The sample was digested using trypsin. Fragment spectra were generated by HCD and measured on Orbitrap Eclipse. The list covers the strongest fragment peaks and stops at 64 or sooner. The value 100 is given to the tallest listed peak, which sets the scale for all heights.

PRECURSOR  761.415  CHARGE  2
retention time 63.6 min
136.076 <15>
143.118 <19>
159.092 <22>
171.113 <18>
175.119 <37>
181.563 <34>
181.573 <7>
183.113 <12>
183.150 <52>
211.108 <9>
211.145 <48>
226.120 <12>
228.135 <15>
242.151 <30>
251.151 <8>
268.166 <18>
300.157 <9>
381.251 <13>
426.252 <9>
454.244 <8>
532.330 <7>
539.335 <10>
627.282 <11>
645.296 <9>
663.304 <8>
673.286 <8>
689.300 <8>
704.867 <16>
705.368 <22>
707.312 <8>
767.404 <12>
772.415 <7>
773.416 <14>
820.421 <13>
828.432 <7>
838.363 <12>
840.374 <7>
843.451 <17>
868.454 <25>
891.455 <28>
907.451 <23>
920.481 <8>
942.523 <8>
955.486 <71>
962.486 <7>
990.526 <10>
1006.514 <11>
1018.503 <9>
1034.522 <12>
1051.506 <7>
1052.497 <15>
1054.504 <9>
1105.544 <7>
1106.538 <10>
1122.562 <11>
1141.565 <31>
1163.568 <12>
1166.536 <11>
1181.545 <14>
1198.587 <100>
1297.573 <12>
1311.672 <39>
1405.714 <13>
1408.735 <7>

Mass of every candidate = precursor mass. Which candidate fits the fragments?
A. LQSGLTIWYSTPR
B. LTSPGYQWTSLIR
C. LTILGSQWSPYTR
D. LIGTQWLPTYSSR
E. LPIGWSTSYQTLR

E, LPIGWSTSYQTLR.

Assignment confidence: probable
What each peak is: imm. Y = 136.076, int IG-CO = 143.118, imm. W = 159.092, int IG = 171.113, y1 = 175.119, a2 = 183.150, b2 = 211.145, int PIG = 268.166, b4 = 381.251, int PIGW = 454.244, y12++ = 704.867, y12++ isotope = 705.368, y6 = 767.404, y7 = 868.454, y8 = 955.486, y9 = 1141.565, y10 = 1198.587, y11 = 1311.672, y12 = 1408.735